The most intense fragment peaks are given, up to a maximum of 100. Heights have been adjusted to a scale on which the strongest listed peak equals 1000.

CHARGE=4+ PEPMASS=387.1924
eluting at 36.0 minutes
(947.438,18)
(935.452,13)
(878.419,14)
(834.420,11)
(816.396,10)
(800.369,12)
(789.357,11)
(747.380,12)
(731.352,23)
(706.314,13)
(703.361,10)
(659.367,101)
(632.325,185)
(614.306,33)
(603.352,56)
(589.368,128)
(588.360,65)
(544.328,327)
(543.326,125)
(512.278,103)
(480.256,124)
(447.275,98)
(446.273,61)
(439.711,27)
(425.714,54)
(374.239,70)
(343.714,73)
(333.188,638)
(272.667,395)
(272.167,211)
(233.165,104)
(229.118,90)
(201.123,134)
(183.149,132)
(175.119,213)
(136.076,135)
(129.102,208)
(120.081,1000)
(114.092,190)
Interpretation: MKARDEFSTFGTR
How sure: very likely
Modifications: none
Chemical formula: C66H104N20O21S
Calculated monoisotopic mass: 1544.7406 Da
Bonds covered: 5 of 12
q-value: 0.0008
Protein match: Calcium homeostasis endoplasmic reticulum protein (Cherp, Q8CGZ0)
Position in protein: 918-930
Protein's organism: Mus musculus
Peak identities:
Imm-F 120.081
y1 175.119
y3 333.188
b7 2+ 439.711
y4 480.256
b6 731.352
b7 878.419
b8-H2O 947.438

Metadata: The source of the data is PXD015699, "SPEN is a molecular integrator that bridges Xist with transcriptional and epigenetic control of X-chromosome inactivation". Organism: Mus musculus. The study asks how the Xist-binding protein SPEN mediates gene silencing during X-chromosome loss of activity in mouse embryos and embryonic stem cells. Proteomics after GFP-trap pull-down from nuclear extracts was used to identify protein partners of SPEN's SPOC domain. Conditions of this sample: material: nuclear extract; extract: GFP-trap immunoprecipitate. Protein cleavage by trypsin. Mass spectrometer: Q Exactive HF-X. Fragmentation method: HCD.